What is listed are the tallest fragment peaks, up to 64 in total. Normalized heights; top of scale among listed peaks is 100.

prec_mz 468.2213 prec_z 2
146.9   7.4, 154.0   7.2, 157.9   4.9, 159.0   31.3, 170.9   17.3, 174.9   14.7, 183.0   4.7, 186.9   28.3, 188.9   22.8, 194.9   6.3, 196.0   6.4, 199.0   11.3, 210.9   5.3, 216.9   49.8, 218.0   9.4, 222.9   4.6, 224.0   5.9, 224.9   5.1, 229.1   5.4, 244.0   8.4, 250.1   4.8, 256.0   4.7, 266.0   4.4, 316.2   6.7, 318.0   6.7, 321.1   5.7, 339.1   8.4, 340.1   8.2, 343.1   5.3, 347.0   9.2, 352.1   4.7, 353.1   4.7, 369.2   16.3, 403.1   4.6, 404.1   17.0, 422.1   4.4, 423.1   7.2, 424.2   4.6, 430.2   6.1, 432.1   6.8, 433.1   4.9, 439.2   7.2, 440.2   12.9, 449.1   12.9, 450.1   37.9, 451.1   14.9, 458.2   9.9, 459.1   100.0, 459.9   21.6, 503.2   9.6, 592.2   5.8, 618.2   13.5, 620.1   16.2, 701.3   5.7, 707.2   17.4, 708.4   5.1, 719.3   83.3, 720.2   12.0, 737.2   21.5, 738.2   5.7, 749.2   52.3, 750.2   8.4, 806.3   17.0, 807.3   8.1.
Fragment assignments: 146.9: y(1); 347.0: y(3); 503.2: y(5); 618.2: y(6); 719.3: y(7); 216.9: b(2); 318.0: b(3); 199.0: b(2)-H2O; 188.9: a(2); 459.1: p-H2O(2+); 720.2: y(7) isotope
Candidates, best first:
* SETDGVEAK, high
PTMs: none
Formula: C37H62N10O18
Calculated monoisotopic mass: 934.4244 Da
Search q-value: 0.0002
Taxon: Escherichia coli
Neutral mass: 934.428 Da

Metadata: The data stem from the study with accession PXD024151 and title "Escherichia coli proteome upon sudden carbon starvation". The origin of the sample is Escherichia coli. Sample conditions: material: cells. For digestion, trypsin was used. Tandem mass spectra were obtained on LTQ Orbitrap Elite by means of CID fragmentation. Fragment masses are of low resolution, good to about 0.5 m/z.